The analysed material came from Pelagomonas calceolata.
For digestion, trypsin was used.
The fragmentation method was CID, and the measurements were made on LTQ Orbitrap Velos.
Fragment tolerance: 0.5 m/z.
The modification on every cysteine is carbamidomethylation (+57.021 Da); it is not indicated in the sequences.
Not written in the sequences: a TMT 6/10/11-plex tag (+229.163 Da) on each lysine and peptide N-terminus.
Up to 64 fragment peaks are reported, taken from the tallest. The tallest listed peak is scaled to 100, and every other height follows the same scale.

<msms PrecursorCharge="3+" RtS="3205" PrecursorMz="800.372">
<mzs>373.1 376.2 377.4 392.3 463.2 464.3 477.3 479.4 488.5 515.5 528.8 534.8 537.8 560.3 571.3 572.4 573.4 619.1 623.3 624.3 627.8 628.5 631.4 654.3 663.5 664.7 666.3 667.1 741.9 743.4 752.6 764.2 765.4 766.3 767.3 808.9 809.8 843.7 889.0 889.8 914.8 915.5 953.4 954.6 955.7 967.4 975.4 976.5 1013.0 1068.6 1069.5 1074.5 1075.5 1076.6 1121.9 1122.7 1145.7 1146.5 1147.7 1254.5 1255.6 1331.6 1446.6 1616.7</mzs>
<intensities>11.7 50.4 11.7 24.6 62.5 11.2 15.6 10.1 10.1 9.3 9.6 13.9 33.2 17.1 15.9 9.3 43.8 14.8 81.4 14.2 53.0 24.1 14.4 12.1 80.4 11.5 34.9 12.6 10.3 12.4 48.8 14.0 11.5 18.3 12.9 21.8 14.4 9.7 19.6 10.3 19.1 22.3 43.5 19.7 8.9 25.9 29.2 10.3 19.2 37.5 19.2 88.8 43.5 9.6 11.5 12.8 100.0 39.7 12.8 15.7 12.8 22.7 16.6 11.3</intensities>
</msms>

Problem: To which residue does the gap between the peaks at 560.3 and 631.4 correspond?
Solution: Gap of 71.1 observed, consistent with residue mass 71.0 for alanine (A).

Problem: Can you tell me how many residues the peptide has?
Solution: The peptide is 19 residues long.

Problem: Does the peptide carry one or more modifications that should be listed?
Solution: No modification to report.

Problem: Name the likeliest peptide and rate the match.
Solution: GSGEAGDDGVAWDGLCCSK - secure, 99%

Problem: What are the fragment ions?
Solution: [(376.2, "y1"), (377.4, "y1 iso1"), (392.3, "y4^2"), (463.2, "y2"), (464.3, "y2 iso1"), (477.3, "y6^2"), (479.4, "b9-H2O^2"), (488.5, "b9^2"), (528.8, "b10-H2O^2"), (534.8, "y7^2"), (537.8, "b10^2"), (560.3, "b4"), (573.4, "b11^2"), (623.3, "y3"), (624.3, "y3 iso1"), (627.8, "y8^2"), (631.4, "b5"), (654.3, "y9-H2O^2"), (663.5, "y9^2"), (666.3, "b12^2"), (743.4, "b14-H2O^2"), (752.6, "b14^2"), (766.3, "y4-NH3"), (808.9, "b15^2"), (889.0, "b16^2"), (953.4, "y6"), (954.6, "y6 iso1"), (975.4, "b9"), (976.5, "b9 iso1"), (1068.6, "y7"), (1069.5, "y7 iso1"), (1074.5, "b10"), (1075.5, "b10 iso1"), (1254.5, "y8"), (1255.6, "y8 iso1"), (1331.6, "b12"), (1446.6, "b13"), (1616.7, "b15")]

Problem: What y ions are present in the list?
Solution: y1, y2, y3, y4, y6, y7, y8 and y9.